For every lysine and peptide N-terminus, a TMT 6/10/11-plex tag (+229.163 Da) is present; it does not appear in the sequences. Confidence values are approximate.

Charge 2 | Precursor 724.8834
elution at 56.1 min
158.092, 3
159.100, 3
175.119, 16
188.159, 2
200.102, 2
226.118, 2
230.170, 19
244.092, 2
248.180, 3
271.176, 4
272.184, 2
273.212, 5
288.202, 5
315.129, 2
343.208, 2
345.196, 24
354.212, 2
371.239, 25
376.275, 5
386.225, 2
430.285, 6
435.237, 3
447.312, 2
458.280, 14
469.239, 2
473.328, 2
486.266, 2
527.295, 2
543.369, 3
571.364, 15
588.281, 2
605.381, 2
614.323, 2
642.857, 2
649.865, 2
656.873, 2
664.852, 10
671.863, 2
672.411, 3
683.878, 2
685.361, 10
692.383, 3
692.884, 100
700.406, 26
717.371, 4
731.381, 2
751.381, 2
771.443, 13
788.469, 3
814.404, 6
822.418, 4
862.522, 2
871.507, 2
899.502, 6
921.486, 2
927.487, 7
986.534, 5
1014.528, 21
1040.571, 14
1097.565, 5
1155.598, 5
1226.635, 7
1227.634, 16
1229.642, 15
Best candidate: DLLEAQDM[Oxidation]IR
How sure: 99%
PTMs: oxidation on M8; Formula: C58[13C]4H106N15[15N]O21S; Calculated monoisotopic mass: 1447.7544 Da; Error: -1.5 ppm; Matched intensity: 74%; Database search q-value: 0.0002
Annotated peaks: 175.119 = y(1) +R | 288.202 = y(2) +I | 435.237 = y(3) +M[Oxidation] | 345.196 = b(1) +D | 458.280 = b(2) +L | 571.364 = b(3) +L | 700.406 = b(4) +E | 771.443 = b(5) +A | 899.502 = b(6) +Q | 1014.528 = b(7) +D | 158.092 = y(1)-NH3 | 271.176 = y(2)-NH3 | 371.239 = y(3)-CH4SO | 486.266 = y(4)-CH4SO | 614.323 = y(5)-CH4SO | 685.361 = y(6)-CH4SO | 814.404 = y(7)-CH4SO | 927.487 = y(8)-CH4SO | 1040.571 = y(9)-CH4SO | 1097.565 = b(8)-CH4SO | 430.285 = a(2) | 543.369 = a(3) | 672.411 = a(4) | 871.507 = a(6) | 986.534 = a(7) | 692.884 = precursor-CH4SO(2+) | 315.129 = int AQD | 230.170 = whole tag

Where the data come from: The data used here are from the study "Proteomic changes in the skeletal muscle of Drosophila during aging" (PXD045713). Species sampled: Drosophila melanogaster. Thoraces (50 per sample) homogenised in 8 M urea, LysC/trypsin digestion, TMT 10-plex labelling, pooled, basic pH reverse-phase fractionation, acidic pH C18 nanoLC-MS/MS on Orbitrap Fusion, data-dependent HCD. Experimental condition: run type: fraction series; strain: w1118; material: thorax (skeletal muscle), male; mixed conditions: age 1 week and 8 weeks; fraction: 5. Enzyme: trypsin. Instrument used: Orbitrap Fusion. Fragmentation used: HCD.